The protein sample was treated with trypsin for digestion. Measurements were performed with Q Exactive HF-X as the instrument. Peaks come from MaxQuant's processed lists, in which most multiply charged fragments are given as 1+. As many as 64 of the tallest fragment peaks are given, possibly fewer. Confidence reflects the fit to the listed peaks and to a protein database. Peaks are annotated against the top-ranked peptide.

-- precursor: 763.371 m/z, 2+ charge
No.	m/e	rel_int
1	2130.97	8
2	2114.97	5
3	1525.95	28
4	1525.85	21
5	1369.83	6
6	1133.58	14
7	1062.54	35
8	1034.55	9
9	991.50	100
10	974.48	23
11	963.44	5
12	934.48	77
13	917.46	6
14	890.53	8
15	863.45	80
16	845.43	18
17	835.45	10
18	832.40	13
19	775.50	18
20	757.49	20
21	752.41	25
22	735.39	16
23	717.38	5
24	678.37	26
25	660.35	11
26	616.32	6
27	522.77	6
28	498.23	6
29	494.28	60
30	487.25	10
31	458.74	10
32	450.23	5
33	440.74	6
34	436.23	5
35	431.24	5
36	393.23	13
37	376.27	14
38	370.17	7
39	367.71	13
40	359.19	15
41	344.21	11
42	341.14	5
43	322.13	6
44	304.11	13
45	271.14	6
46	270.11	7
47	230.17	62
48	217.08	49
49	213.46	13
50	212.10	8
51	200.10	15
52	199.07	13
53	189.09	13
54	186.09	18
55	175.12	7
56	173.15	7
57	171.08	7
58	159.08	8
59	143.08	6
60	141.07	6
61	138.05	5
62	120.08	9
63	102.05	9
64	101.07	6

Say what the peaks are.
991.50 is b8, 863.45 is b6, 934.48 is b7, 230.17 is cleaved tag, 494.28 is b2, 217.08 is y2-H2O, 1062.54 is b9, 678.37 is b4, 974.48 is b8-NH3, 186.09 is internal-GQ, 845.43 is b6-H2O, 735.39 is b5, 200.10 is internal-QA, 1133.58 is b10, 304.11 is y3-H2O, 393.23 is b1, 660.35 is b4-H2O, 835.45 is a6, 102.05 is E immonium, 1034.55 is a9, 159.08 is internal-AS, 370.17 is internal-PSGQ, 141.07 is internal-AS-H2O, 498.23 is internal-PSGQAG, 917.46 is b7-NH3, 143.08 is internal-AA, 271.14 is internal-AGAA, 101.07 is Q immonium, 322.13 is y3, 717.38 is b5-H2O

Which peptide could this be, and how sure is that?
(tmt)-YTPSGQAGAAASES
Match probability: 0.99
Runners-up: none in contention